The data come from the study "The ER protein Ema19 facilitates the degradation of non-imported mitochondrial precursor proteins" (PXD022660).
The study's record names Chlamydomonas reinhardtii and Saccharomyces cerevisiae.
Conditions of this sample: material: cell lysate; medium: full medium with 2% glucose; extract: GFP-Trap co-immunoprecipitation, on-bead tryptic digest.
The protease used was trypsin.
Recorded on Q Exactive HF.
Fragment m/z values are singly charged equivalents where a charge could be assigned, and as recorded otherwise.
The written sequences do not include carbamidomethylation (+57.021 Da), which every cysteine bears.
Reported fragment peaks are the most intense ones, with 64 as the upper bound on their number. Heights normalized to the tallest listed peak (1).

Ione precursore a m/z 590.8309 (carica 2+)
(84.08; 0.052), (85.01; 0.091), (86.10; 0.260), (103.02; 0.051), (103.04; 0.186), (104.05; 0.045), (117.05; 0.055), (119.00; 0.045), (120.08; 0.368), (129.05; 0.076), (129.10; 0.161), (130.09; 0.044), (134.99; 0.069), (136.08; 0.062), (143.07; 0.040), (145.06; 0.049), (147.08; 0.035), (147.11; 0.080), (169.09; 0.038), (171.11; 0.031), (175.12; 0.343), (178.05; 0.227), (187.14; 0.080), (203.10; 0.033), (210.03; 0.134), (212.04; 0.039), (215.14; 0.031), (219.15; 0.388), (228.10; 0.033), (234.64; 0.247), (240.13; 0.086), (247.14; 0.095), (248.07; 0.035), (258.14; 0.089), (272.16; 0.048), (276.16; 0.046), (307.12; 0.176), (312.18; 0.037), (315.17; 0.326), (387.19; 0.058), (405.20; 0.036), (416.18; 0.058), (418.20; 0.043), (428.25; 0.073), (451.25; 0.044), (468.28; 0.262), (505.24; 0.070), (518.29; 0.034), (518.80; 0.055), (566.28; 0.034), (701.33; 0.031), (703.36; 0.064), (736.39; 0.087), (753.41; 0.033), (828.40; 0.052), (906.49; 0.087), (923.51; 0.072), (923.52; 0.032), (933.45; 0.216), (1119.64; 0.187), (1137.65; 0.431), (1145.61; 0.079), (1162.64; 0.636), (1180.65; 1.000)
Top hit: (carb)-TIGIAVDHRR
Probability correct: 0.90
Modified residues: carbamylation on the N-terminus
Precursor error: -0.0 ppm
Cleavages seen: 6 of 9
Observed mass: 1179.647 Da
Order taken from the database: A5-D7, H8-R9
Interpreted peaks:
1180.65	precursor
175.12	y1
315.17	b3
468.28	y3
86.10	imm. L/I
258.14	b2
906.49	y8-NH3
736.39	y6-NH3
240.13	b2-H2O
428.25	b4
518.80	y9^2
145.06	b1
451.25	y3-NH3
566.28	y4-NH3
753.41	y6
923.52	y8